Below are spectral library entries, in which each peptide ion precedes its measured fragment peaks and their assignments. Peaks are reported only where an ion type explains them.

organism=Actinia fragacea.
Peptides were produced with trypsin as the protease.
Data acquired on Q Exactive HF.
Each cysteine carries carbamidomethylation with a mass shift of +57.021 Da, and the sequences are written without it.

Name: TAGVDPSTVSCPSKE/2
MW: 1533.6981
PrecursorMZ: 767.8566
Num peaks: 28
129.102 294 int GV-28
145.097 338 a2
157.096 115 int GV
173.091 347 b2
185.092 82 int PS
212.102 46 b3-18
230.112 576 b3
272.122 142 int GVD
276.155 67 y2
301.185 267 a4
313.185 114 int PSK
329.180 103 b4
343.160 67 int AGVD
426.196 54 b5-18
444.208 179 b5
460.238 320 y4
546.253 150 y10(2+)
603.764 60 y11(2+)
620.266 105 y5
707.296 193 y6
806.369 99 y7
907.414 84 y8
994.442 88 y9
1073.485 56 y10-18
1091.498 999 y10
1206.523 474 y11
1305.591 46 y12
1362.611 154 y13
Posterior probability: 99%

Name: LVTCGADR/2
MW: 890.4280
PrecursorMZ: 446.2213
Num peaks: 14
133.042 62 imm(C(cam))
175.118 283 y1
185.164 818 a2
213.159 240 b2
262.084 60 int TC
273.119 31 y2-17
289.620 31 y5(2+)
340.143 49 y6(2+)
380.671 38 y7-18(2+)
418.202 317 y4
578.233 288 y5
662.256 38 y6-17
679.279 999 y6
778.349 121 y7
Posterior probability: 99%

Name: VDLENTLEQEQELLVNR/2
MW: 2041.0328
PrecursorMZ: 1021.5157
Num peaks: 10
289.160 378 y2
388.227 448 y3
501.310 375 y4
614.393 300 y5
743.435 160 y6
871.493 336 y7
1128.590 402 y9
1257.643 999 y10
1370.711 442 y11
1471.749 212 y12
Posterior probability: 90%

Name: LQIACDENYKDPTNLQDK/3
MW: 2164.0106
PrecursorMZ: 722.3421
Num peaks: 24
129.102 149 y1-18
133.042 74 imm(C(cam))
136.075 59 imm(Y)
147.112 115 y1
214.154 138 a2
225.122 231 b2-17
242.149 999 b2
262.138 147 y2
276.063 63 int CD
355.232 87 b3
372.186 73 y3-18
390.197 96 y3
503.279 89 y4
617.322 57 y5
732.847 78 y12(2+)
790.360 75 y13(2+)
815.421 528 y7
870.376 169 y14(2+)
905.893 373 y15(2+)
930.446 189 y8
962.435 377 y16(2+)
1017.955 101 y17-17(2+)
1058.543 153 y9
1221.607 58 y10
Posterior probability: 99%

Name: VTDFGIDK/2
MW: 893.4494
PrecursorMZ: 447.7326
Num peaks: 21
120.081 625 imm(F)
129.102 441 y1-18
130.086 210 y1-17
147.112 336 y1
173.128 830 a2
183.112 106 b2-18
189.086 187 int TD-28
201.122 471 b2
217.081 349 int TD
235.107 182 int DF-28
262.139 600 y2
263.102 132 int DF
320.123 335 int DFG
375.221 114 y3
421.169 220 int TDFG
432.243 384 y4
433.205 137 int DFGI
579.311 718 y5
694.336 819 y6
777.372 97 y7-18
795.384 999 y7
Posterior probability: 99%

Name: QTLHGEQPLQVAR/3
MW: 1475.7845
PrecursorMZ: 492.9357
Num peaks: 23
101.071 460 a1
102.055 208 imm(E)
110.071 993 imm(H)
158.091 136 y1-17
175.118 659 y1
195.087 173 int HG
246.155 139 y2
251.149 265 int LH
341.217 141 int LQV
345.223 365 y3
388.686 255 b7-18(2+)
455.271 137 y4-18
456.255 219 y4-17
463.225 148 b4-17
473.281 999 y4
586.365 231 y5
648.308 161 b6-18
649.292 327 b6-17
666.321 249 b6
683.415 581 y6
776.363 131 b7-18
777.349 319 b7-17
794.379 166 b7
Posterior probability: 99%